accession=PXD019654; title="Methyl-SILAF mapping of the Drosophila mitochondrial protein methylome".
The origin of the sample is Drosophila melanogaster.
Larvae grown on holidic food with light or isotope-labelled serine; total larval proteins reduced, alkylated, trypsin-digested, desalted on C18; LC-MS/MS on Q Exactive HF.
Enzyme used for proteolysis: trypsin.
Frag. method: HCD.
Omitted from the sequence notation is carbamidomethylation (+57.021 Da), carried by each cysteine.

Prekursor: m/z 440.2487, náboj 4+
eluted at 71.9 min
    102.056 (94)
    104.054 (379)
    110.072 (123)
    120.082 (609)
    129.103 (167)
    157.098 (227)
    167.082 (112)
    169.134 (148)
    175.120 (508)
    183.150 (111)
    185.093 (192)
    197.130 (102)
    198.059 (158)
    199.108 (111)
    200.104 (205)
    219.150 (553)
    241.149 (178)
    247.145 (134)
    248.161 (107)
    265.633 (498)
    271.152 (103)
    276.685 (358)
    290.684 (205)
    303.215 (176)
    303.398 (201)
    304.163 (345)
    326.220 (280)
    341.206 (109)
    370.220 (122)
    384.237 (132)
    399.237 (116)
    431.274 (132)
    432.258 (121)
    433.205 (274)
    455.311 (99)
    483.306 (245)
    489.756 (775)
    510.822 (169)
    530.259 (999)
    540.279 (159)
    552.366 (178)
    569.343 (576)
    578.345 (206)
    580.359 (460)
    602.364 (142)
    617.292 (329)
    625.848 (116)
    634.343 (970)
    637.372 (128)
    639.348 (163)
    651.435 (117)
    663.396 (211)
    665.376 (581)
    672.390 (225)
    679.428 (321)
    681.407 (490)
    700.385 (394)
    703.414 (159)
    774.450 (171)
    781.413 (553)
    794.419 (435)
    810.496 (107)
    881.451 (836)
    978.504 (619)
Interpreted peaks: 175.120 is y1 +R, 303.215 is y2 +K, 431.274 is y3 +Q, 578.345 is y4 +F, 665.376 is y5 +S, 794.419 is y6 +E, 881.451 is y7 +S, 978.504 is y8 +P, 489.756 is y8++, 540.279 is y9++ +T, 157.098 is b2 +VG, 370.220 is b4 +GR, 483.306 is b5 +I, 580.359 is b6 +P, 290.684 is b6++, 679.428 is b7 +V, 129.103 is a2, 455.311 is a5, 552.366 is a6, 651.435 is a7, 271.152 is internal-GGR, 384.237 is internal-GGRI, 102.056 is imm. E, 120.082 is imm. F
Possible sequences:
* VGGRIPVTPSESFQKR (99%)
Modifications: none; Calculated monoisotopic mass: 1756.9584 Da; Mass error: +4.1 ppm; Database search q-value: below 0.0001; Order not fixed by the main ion series: V1-G2, G3-R4